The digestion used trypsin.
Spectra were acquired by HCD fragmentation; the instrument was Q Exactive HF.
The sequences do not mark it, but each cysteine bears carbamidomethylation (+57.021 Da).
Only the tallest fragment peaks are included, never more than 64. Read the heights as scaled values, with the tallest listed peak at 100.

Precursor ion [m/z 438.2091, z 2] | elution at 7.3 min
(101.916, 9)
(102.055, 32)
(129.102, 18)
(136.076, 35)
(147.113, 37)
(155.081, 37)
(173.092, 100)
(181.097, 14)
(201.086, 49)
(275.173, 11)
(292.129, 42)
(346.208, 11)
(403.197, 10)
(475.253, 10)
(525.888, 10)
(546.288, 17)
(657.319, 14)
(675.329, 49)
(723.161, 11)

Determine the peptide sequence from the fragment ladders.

With a charge of 2+, the precursor at m/z 438.2091 amounts to 874.404 Da as a neutral molecule.

From the C-terminus, the y series, with water plus one proton (19.018) as its origin:
y1 147.113: +128.095 = K
y2 275.173: +128.060 = Q
y3 346.208: +71.035 = A
y4 475.253: +129.045 = E
y5 546.288: +71.035 = A
y6 675.329: +129.041 = E
What remains between the final y ion and the whole peptide (MH+)? 200.08 = possibly A + E (order not shown)

From these steps alone: (200.08 Da)EAEAQK.

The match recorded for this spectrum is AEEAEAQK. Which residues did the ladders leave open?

The gap of 200.08 is AE, calculated 200.080.
Its calculated mass is 874.403 Da, and the precursor gives 874.404.

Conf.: 0.99
Peak identities:
147.11  y1
275.17  y2
346.21  y3
475.25  y4
546.29  y5
675.33  y6
201.09  b2
129.10  y1-H2O
657.32  y6-H2O
173.09  a2
102.06  Imm-E